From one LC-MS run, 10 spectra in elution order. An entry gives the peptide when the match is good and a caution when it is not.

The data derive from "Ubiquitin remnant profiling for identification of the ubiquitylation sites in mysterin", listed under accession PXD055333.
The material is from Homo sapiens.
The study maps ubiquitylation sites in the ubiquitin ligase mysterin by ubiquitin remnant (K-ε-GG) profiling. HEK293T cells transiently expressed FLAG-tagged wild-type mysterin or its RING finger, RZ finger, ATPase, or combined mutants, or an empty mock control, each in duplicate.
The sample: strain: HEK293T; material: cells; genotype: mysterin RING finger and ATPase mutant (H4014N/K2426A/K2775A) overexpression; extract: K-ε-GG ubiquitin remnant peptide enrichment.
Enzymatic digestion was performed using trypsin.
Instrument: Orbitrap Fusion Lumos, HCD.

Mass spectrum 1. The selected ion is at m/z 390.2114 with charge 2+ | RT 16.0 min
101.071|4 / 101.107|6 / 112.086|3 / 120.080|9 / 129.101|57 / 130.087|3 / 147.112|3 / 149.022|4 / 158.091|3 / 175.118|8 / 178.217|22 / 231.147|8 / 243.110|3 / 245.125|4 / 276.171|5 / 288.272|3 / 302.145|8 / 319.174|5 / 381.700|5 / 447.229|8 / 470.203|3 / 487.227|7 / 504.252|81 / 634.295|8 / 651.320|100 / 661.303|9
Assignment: KFGQGSR
Estimated probability: 95%
Calculated monoisotopic mass: 778.4086 Da | Cleavages seen: 5 of 6 | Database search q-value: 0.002 | Order not fixed by the main ion series: G5-S6
Peak labels: 101.07 -> Imm-Q; 101.11 -> a1; 112.09 -> Imm-R-17; 120.08 -> Imm-F; 158.09 -> y1-17; 175.12 -> y1; 243.11 -> int. GQG; 245.13 -> y2-17; 276.17 -> b2; 302.15 -> y3-17; 319.17 -> y3; 381.70 -> precursor-17^2; 447.23 -> y4; 487.23 -> y5-17; 504.25 -> y5; 634.30 -> y6-17; 651.32 -> y6

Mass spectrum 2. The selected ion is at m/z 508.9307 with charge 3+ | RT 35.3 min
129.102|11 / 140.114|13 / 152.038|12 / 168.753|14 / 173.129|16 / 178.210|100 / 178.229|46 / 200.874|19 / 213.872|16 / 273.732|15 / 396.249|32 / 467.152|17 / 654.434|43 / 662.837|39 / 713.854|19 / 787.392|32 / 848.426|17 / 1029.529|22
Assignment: unassigned

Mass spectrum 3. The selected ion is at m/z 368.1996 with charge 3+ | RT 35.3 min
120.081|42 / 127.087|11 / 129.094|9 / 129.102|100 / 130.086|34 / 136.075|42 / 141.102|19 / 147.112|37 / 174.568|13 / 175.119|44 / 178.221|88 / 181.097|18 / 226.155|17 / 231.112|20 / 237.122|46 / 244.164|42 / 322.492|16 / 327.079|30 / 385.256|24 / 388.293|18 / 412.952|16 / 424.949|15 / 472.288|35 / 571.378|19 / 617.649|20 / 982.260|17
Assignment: unassigned

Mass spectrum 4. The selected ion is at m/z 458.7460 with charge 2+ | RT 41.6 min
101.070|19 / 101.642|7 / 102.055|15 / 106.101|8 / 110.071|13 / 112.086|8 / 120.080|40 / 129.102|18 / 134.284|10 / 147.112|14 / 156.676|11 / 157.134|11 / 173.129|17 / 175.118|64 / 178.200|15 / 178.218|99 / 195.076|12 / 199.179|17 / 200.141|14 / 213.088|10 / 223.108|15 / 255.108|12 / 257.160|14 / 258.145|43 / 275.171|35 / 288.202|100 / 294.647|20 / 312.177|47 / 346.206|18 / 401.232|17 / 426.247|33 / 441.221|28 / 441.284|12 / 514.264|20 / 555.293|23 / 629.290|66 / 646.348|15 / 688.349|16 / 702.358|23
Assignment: DRELDLR
Estimated probability: 60%
Peak labels: 102.06 -> Imm-E; 112.09 -> Imm-R-17; 175.12 -> y1; 255.11 -> b2-17; 288.20 -> y2; 401.23 -> y6^2; 514.26 -> b4; 629.29 -> b5

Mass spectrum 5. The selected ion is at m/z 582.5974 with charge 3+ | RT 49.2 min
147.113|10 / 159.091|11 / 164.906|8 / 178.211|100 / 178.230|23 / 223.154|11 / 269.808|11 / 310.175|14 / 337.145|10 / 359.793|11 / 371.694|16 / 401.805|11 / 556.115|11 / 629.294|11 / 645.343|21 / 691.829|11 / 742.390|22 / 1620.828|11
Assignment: none found

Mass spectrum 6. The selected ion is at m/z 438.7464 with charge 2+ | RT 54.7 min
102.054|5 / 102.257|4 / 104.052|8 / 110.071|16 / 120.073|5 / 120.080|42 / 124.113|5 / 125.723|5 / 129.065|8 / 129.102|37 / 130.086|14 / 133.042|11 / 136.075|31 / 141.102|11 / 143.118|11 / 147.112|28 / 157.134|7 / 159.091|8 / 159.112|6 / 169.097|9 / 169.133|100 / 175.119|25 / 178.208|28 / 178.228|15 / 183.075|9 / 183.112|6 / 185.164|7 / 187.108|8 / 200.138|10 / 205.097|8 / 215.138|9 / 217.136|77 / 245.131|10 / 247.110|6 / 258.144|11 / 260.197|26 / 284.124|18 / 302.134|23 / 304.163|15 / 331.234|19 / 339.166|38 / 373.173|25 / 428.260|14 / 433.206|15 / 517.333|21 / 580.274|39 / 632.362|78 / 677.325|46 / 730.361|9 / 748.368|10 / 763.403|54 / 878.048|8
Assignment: LMDSVALK
Estimated probability: 95%
Calculated monoisotopic mass: 875.4786 Da | Cleavages seen: 6 of 7 | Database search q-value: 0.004 | Order not fixed by the main ion series: S4-V5
Peak labels: 104.05 -> Imm-M; 129.10 -> y1-18; 130.09 -> y1-17; 147.11 -> y1; 217.14 -> a2; 245.13 -> b2; 258.14 -> int. SVA; 260.20 -> y2; 284.12 -> int. DSV-18; 302.13 -> int. DSV; 331.23 -> y3; 373.17 -> int. DSVA; 517.33 -> y5; 632.36 -> y6; 763.40 -> y7

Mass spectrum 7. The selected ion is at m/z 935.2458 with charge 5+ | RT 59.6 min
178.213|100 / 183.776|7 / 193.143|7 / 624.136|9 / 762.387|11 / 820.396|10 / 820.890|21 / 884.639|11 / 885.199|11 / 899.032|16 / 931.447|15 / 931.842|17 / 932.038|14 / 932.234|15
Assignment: no reliable match

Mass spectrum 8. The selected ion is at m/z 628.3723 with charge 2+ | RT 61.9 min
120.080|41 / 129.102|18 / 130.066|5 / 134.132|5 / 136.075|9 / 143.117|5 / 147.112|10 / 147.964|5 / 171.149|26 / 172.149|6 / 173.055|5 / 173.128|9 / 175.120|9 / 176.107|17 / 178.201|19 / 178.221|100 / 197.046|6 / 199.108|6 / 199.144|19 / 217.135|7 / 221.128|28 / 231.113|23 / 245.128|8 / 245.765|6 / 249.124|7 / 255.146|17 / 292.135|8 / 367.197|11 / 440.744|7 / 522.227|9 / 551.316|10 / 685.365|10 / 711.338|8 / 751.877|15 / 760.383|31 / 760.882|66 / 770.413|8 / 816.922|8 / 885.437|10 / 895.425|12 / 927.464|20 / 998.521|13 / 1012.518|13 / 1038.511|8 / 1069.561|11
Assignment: unassigned

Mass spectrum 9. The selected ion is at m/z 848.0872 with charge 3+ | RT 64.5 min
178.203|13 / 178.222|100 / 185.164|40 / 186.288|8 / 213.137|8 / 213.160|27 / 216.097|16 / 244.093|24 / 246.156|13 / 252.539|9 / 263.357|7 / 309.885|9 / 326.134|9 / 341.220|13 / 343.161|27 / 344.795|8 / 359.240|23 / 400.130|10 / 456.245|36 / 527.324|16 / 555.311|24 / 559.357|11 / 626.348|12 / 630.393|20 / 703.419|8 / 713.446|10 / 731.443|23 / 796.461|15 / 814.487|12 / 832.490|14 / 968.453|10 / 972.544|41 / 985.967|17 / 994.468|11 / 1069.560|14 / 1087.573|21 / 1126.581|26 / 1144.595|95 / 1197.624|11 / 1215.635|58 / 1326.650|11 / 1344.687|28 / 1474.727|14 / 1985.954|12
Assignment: unassigned

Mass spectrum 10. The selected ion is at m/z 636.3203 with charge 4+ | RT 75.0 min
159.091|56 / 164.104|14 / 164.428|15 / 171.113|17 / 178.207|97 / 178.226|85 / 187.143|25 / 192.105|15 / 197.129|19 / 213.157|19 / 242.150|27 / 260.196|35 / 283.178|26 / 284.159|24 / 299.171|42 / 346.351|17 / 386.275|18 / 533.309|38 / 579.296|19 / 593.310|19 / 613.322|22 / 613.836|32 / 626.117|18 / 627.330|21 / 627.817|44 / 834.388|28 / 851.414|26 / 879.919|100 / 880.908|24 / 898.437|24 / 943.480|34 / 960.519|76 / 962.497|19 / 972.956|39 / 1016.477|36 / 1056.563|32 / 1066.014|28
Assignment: not identified